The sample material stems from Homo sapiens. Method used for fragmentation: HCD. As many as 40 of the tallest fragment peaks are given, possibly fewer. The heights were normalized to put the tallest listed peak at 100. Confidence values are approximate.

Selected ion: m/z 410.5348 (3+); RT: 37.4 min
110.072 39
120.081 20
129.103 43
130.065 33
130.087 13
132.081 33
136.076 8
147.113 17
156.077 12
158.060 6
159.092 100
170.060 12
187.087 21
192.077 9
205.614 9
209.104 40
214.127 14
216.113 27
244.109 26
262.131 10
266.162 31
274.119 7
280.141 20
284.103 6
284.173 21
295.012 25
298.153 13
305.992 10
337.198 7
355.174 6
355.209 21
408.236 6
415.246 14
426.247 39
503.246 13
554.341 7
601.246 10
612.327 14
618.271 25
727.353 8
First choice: KGWMDWAAHK, probability 99%
Modifications: none; Calculated mass: 1228.5811 Da; Precursor error: +1.2 ppm; Species: Homo sapiens; Residues whose order the peaks leave open: K1-M4
Ion assignments:
m/z 110.072: immonium H
m/z 129.103: y1-18
m/z 130.087: y1-17
m/z 147.113: y1
m/z 159.092: immonium W
m/z 209.104: internal-AH
m/z 216.113: internal-GW-28
m/z 244.109: internal-GW
m/z 266.162: y2-18
m/z 280.141: internal-AAH
m/z 284.173: y2
m/z 298.153: y5-17^2
m/z 337.198: y3-18
m/z 355.174: b3-17
m/z 355.209: y3
m/z 408.236: y4-18
m/z 426.247: y4
m/z 503.246: b4
m/z 601.246: b5-17
m/z 612.327: y5
m/z 618.271: b5
m/z 727.353: y6